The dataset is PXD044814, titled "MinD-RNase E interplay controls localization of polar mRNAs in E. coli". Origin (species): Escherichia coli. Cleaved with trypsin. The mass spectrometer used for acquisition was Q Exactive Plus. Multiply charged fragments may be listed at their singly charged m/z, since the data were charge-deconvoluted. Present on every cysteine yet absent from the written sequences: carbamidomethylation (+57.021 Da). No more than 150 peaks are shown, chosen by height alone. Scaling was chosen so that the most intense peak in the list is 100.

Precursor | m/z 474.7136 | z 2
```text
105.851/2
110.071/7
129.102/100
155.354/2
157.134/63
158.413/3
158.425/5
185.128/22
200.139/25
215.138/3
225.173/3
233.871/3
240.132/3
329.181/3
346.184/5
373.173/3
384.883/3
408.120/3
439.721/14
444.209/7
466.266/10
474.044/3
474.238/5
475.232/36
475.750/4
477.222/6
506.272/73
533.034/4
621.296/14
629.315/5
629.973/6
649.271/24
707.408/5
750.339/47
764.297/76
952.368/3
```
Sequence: ALDGDMNGR
Match confidence: 98%
Mods: none
Share of listed intensity explained: 33%
Bond coverage: 4 of 8
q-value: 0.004
Protein: Fructose-1,6-bisphosphatase 1 class 2 (glpX, P0A9C9)
Species: Escherichia coli
Measured neutral mass: 947.413 Da
Order not shown by the fragments: A1-L2, G4-D5, N7-R9
Ion assignments: 764.297 y7; 157.134 a2; 649.271 y6; 185.128 b2; 477.222 y4; 346.184 y3